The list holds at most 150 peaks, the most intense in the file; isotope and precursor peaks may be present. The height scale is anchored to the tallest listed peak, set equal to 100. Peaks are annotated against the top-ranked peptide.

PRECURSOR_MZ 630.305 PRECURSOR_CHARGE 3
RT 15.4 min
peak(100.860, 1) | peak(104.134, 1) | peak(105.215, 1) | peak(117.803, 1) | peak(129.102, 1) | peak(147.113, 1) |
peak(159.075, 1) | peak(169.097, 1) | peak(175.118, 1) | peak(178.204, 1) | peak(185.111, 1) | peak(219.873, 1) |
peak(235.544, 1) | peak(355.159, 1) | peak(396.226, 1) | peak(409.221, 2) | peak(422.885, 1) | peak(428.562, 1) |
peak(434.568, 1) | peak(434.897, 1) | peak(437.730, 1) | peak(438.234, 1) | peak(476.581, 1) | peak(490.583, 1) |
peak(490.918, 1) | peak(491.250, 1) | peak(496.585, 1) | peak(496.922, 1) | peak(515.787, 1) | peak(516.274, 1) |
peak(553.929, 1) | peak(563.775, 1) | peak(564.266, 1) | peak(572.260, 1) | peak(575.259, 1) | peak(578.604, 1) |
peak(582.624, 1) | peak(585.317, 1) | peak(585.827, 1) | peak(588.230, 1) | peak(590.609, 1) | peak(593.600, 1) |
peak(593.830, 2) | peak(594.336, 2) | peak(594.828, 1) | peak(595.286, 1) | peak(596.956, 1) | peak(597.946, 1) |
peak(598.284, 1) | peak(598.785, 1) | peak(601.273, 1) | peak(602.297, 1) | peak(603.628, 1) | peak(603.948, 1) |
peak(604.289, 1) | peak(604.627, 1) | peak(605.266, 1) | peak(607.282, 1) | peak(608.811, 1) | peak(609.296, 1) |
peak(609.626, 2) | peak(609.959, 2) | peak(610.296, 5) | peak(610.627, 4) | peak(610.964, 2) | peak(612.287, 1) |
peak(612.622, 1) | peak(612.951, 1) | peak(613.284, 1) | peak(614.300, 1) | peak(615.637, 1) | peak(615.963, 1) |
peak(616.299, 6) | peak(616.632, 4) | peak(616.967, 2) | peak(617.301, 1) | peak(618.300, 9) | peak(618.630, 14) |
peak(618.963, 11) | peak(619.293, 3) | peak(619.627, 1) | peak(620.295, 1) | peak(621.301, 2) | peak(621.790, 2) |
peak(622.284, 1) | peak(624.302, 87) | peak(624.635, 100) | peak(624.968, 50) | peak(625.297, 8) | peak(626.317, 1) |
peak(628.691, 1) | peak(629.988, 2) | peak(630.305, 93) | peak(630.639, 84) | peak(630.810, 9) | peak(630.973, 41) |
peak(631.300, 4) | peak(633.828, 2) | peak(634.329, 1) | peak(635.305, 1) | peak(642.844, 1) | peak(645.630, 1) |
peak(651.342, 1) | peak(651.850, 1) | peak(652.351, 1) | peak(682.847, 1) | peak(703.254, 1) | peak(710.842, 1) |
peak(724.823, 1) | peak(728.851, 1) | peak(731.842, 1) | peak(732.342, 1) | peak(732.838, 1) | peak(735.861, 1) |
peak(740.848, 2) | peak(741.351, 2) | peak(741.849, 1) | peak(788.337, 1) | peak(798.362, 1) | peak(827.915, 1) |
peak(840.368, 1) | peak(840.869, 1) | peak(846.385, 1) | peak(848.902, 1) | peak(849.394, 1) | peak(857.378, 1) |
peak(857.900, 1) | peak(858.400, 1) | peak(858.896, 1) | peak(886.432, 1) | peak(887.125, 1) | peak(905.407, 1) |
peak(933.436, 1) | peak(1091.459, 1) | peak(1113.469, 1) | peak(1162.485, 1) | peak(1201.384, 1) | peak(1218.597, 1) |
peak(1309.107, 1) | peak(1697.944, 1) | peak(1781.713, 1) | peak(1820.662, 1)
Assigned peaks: [(175.118, "y1"), (409.221, "y3"), (621.301, "y5"), (437.730, "y7++"), (515.787, "y8++"), (593.830, "y9++"), (651.342, "y10++"), (159.075, "b2"), (588.230, "b7"), (703.254, "b8"), (740.848, "b14++"), (857.900, "b16++"), (585.317, "y9-NH3++"), (642.844, "y10-NH3++"), (735.861, "y12-NH3++"), (731.842, "b14-H2O++"), (848.902, "b16-H2O++"), (624.302, "prec-H2O+++"), (630.305, "prec+++"), (438.234, "y7++ isotope"), (594.336, "y9++ isotope"), (624.635, "prec-H2O+++ isotope"), (624.968, "prec-H2O+++ 2nd isotope"), (625.297, "prec-H2O+++ 3rd isotope"), (630.639, "prec+++ isotope"), (630.973, "prec+++ 2nd isotope"), (651.850, "y10++ isotope"), (652.351, "y10++ 2nd isotope"), (732.342, "b14-H2O++ isotope"), (732.838, "b14-H2O++ 2nd isotope"), (741.351, "b14++ isotope"), (741.849, "b14++ 2nd isotope"), (858.400, "b16++ isotope"), (858.896, "b16++ 2nd isotope")]
Assignment: TGGGEGEDRRPRPDFSR - 0.90
Mods: none | Chemical formula: C76H121N29O28 | Order taken from the database: T1-G2, G3-E7, P11-R12, P13-D14, F15-S16

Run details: The sample: run type: standard. Fragmentation used: HCD. The peptides are synthetic standards.